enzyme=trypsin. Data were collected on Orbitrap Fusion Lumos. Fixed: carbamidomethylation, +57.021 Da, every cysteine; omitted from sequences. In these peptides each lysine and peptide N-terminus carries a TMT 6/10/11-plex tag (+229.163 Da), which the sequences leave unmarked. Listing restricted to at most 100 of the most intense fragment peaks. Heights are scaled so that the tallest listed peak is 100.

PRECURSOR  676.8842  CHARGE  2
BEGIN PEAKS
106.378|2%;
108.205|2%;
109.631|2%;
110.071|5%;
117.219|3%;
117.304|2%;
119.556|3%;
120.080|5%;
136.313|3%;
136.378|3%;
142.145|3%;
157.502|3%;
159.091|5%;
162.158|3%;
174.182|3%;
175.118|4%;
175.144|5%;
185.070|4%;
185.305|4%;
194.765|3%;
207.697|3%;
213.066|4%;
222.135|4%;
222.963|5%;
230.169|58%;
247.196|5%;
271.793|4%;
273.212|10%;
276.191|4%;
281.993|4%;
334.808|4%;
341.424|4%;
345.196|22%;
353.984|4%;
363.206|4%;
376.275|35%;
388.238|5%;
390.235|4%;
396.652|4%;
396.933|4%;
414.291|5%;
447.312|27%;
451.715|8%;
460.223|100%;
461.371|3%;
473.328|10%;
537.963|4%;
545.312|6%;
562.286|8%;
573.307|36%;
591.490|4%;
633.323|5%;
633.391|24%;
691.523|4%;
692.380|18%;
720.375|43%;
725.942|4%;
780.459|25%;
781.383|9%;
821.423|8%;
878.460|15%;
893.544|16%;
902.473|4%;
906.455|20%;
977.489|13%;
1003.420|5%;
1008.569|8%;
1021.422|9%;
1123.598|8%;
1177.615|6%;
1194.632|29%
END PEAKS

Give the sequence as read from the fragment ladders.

The precursor m/z of 676.8842 at charge 2+ translates to a neutral mass of 1351.754 Da.

Stepping through the y ions from the C-terminus, beginning from water plus a proton (19.018):
y1 376.275: +357.257 = K(+229.16)
y2 447.312: +71.037 = A
y3 633.391: +186.079 = W
y4 780.459: +147.068 = F
y5 893.544: +113.085 = L/I
y6 1008.569: +115.025 = D
The gap from the last y ion to the whole peptide (MH+) is 344.19, which corresponds to D with the terminal +229.16

b ladder, starting at 1.007 for a proton, read from the N-terminus:
b1 345.196: +344.189 = D with the terminal +229.16
b2 460.223: +115.027 = D
b3 573.307: +113.084 = L/I
b4 720.375: +147.068 = F
b5 906.455: +186.080 = W
b6 977.489: +71.034 = A
The last b ion falls 357.26 short of MH+ minus water, which corresponds to K(+229.16)

The peptide DDIFWAK is the match, with a theoretical mass of 1351.754 Da. The masses do not tell L from I, so that choice is not read from the ladders.

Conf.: near certain
Fragment ions:
120.080: F immonium
159.091: W immonium
230.169: intact tag
345.196: b1
376.275: y1
447.312: y2
460.223: b2
545.312: a3
573.307: b3
633.391: y3
692.380: a4
720.375: b4
780.459: y4
878.460: a5
893.544: y5
906.455: b5
977.489: b6
1008.569: y6